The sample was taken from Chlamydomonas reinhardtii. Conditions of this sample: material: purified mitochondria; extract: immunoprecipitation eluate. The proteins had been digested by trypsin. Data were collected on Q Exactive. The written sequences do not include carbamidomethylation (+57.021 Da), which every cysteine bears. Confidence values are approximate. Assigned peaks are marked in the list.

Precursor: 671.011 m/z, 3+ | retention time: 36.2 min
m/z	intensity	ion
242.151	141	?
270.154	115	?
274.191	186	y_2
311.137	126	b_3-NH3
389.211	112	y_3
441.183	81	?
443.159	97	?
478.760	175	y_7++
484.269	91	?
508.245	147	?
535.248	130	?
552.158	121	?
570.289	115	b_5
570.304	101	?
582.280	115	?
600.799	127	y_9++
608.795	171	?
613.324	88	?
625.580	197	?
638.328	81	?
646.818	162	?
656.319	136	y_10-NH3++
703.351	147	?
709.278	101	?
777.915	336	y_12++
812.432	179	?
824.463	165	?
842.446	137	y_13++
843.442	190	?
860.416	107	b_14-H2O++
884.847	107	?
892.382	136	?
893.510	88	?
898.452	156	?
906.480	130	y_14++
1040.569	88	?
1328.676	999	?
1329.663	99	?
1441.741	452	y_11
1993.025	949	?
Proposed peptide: QAQELLQEDYKYLDVR [99%]
PTMs: none | Elemental formula: C89H139N23O30 | Measured neutral mass: 2010.011 Da